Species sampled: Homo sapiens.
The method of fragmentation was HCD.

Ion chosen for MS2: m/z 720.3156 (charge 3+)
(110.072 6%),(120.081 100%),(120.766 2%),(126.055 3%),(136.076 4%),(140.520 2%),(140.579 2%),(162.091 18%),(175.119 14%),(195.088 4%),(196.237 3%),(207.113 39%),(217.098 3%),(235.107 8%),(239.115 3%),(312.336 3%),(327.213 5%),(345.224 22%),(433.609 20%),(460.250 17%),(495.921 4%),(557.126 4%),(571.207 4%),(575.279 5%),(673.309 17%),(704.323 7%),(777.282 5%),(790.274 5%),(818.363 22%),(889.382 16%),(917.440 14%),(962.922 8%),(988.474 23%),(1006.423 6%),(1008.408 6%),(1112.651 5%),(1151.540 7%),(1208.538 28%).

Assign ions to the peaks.
175.119  y1
345.224  y3
460.250  y4
575.279  y5
704.323  y6
818.363  y7
917.440  y8
988.474  y9
1151.540  y10
1208.538  y11
673.309  y12++
889.382  y16++
962.922  y17++
1006.423  y18++
235.107  b2
1008.408  b9
327.213  y3-H2O
217.098  b2-H2O
207.113  a2
195.088  HG internal
239.115  TH internal
110.072  imm(H)
120.081  imm(F)
136.076  imm(Y)

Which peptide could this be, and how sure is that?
{"FSFTDDTHGYAVNEDDVAR": 0.99}

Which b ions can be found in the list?
b2 and b9.

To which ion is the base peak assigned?
Identity of m/z 120.081: imm(F) - the immonium ion of phenylalanine.

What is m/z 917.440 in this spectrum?
The peak at m/z 917.440 is assigned to y8, which represents the last 8 residues (VNEDDVAR), charge 1+.

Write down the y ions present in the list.
y1, y3, y4, y5, y6, y7, y8, y9, y10, y11, y12, y16, y17 and y18.